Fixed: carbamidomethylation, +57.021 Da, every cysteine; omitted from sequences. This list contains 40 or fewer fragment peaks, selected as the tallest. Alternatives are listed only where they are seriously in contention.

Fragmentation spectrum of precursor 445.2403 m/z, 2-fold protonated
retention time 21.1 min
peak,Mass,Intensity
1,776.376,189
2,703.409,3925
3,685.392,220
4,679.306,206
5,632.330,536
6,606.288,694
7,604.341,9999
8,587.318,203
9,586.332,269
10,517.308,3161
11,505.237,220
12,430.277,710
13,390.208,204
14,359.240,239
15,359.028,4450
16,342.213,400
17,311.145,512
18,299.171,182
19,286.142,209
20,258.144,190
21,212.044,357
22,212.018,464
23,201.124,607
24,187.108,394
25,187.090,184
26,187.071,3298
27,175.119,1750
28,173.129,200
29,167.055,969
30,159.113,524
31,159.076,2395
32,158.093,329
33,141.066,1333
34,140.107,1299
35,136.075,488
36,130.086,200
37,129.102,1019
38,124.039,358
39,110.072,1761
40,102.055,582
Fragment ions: y1 +R at 175.119, y2 +K(prop) at 359.240, y3 +A at 430.277, y4 +S at 517.308, y5 +S at 604.341, y6 +V at 703.409, b2 +GE at 187.071, b3 +V at 286.142, y1-NH3 at 158.093, y2-NH3 at 342.213, y5-H2O at 586.332, y5-NH3 at 587.318, a2 at 159.076, a3 at 258.144, internal VS-CO at 159.113, internal VS at 187.108, imm E at 102.055
Candidates:
1. GEVSSAK(prop)R 90%
Chemical formula: C36H64N12O14 | Calculated mass: 888.4665 Da | Precursor error: -0.5 ppm | Cleavages seen: 6 of 7 | Protein: Pescadillo homolog (NOP7, P53261) | Organism: Saccharomyces cerevisiae

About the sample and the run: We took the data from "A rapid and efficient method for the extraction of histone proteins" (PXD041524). The sample is from Saccharomyces cerevisiae. The proteins underwent trypsin digestion. Spectra were acquired on Q Exactive HF.